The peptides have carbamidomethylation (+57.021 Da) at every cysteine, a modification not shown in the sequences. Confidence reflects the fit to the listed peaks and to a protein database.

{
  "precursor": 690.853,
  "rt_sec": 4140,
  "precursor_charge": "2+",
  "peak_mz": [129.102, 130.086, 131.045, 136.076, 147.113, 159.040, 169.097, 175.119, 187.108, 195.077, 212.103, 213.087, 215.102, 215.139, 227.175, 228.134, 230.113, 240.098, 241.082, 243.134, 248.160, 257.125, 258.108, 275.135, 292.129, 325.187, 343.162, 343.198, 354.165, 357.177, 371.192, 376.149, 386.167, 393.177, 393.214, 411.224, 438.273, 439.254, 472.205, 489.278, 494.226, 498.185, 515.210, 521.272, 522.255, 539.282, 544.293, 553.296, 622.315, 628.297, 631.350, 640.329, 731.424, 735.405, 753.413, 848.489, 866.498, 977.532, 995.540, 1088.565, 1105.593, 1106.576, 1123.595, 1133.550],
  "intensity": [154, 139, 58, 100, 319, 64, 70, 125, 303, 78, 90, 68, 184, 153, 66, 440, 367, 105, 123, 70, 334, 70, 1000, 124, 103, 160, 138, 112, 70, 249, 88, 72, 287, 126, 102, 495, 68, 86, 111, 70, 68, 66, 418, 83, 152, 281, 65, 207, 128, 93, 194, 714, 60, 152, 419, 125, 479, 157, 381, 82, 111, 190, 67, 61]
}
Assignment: [Carbamyl]-DVQELLTQYTK - high
Protein's organism: Homo sapiens
Matched peaks:
b2+: 258.11
y5+: 640.33
y3+: 411.22
y7+: 866.50
internal VQ: 228.13
y6+: 753.41
b4+: 515.21
y8+: 995.54
a2+: 230.11
y2+: 248.16
y1+: 147.11
b3+: 386.17
y4+: 539.28
internal VQE: 357.18
y9-H2O++: 553.30
y9-NH3+: 1106.58
internal LTQ-H2O: 325.19
y8-H2O+: 977.53
y1-H2O+: 129.10
internal LT: 215.14
y4-NH3+: 522.26
y6-H2O+: 735.41
y1-NH3+: 130.09
y5-H2O+: 622.32
internal TQY: 393.18
y7-H2O+: 848.49
internal LTQ: 343.20
y9-H2O+: 1105.59
b2-H2O+: 240.10
internal QY: 292.13
y3-H2O+: 393.21
Y immonium: 136.08
b5+: 628.30
internal QEL: 371.19
y4-H2O+: 521.27
internal EL: 243.13
internal TQYT: 494.23
y9+: 1123.60
b4-NH3+: 498.19
internal LL: 227.18
b1+: 159.04
b9+: 1133.55
a1+: 131.05

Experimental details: Material from Homo sapiens was analysed. The sample: clinical group: histologically normal; time: adult; material: CD4+ T cells; extract: basic reversed-phase peptide fractionation; method: basic reversed-phase fractionation, LTQ Orbitrap Elite; fraction: 24. Enzymatic digestion was performed using trypsin. Ion dissociation was performed by HCD.